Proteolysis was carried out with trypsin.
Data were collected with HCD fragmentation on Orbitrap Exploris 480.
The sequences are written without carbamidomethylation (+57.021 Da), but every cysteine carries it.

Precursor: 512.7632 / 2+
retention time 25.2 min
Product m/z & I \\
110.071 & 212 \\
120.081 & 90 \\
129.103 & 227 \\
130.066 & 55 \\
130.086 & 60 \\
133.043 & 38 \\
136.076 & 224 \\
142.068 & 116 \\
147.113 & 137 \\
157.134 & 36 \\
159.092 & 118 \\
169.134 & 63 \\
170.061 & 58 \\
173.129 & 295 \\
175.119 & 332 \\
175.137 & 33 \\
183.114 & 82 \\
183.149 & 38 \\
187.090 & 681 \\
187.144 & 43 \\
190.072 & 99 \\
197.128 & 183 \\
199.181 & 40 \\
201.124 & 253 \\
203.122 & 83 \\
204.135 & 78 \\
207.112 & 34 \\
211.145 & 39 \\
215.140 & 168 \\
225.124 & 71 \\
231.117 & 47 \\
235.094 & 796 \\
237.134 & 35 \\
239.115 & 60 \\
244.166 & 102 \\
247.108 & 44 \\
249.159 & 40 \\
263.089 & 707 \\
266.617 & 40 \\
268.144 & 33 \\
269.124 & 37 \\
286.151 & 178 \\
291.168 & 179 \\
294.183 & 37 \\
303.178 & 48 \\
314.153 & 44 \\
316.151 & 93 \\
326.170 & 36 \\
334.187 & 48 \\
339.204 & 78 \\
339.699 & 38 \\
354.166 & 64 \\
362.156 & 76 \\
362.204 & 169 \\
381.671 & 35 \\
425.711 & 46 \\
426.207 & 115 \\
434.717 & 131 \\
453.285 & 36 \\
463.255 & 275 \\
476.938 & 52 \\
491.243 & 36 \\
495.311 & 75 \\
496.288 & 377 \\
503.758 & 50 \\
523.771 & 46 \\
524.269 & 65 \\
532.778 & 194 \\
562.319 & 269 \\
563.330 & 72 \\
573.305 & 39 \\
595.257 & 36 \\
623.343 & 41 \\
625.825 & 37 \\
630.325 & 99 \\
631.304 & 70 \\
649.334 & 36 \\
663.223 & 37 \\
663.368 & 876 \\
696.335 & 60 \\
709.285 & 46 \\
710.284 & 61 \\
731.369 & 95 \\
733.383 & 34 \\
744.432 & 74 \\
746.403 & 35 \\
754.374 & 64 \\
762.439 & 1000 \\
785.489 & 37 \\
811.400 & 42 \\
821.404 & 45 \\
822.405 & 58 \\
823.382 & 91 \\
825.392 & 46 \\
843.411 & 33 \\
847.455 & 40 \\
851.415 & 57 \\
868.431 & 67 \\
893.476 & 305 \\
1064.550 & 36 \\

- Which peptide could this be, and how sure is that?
  MMVTVTASGK (99%)

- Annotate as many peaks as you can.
  147.113 (y1), 204.135 (y2), 291.168 (y3), 362.204 (y4), 463.255 (y5), 562.319 (y6), 663.368 (y7), 762.439 (y8), 893.476 (y9), 263.089 (b2), 362.156 (b3), 129.103 (y1-H2O), 130.086 (y1-NH3), 744.432 (y8-H2O), 235.094 (a2), 503.758 (prec-H2O++), 173.129 (int(VT-CO)), 183.114 (int(VT-H2O)), 201.124 (int(VT)), 203.122 (int(MV-CO)), 231.117 (int(MV))
Another precursor seems to contribute: ELEVPVHTGPNSQK [z=3] - 573.305 (y5), 630.325 (y6), 731.369 (y7), 868.431 (y8), 1064.550 (y10)